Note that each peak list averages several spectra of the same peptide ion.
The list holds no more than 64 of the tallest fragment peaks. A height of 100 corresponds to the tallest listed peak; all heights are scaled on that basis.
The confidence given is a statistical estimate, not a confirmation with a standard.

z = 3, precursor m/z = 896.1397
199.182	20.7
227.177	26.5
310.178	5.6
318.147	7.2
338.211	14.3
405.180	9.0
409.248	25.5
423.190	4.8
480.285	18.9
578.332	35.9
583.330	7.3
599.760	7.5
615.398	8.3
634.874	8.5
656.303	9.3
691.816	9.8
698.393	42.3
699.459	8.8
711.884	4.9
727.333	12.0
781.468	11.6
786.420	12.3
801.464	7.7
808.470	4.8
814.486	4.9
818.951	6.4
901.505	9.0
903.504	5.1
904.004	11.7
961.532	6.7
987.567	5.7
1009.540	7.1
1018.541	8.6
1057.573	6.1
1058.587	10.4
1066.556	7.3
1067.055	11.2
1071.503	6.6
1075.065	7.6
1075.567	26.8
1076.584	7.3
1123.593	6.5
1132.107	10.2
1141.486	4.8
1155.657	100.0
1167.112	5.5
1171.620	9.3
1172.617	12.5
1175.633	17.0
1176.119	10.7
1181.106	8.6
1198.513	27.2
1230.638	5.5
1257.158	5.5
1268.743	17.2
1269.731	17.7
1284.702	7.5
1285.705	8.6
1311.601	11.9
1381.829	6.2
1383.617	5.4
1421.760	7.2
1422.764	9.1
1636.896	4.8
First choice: LLVDNNSEGEYAIIPASVADKIAQR (0.99)
Modified residues: none; Monoisotopic mass: 2685.3974 Da; Intensity explained: 41%; Cleavages seen: 13 of 24; Protein match: Uncharacterized protein YaiL (yaiL, P51024); Residues: 122-146; Taxon: Escherichia coli
Ion assignments: {"y5+": 615.398, "y7+": 801.464, "y9+": 987.567, "y11+": 1155.657, "y11++": 578.332, "y12+": 1268.743, "y12++": 634.874, "y13+": 1381.829, "y15++": 808.470, "y17++": 901.505, "y19++": 1009.540, "y20++": 1066.556, "y21++": 1123.593, "y22++": 1181.106, "y23++": 1230.638, "b2+": 227.177, "b10+": 1071.503, "a2+": 199.182, "y20++ isotope": 1067.055, "y12+ isotope": 1269.731}

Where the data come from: Origin (species): Escherichia coli. The experiment used HCD for fragmentation.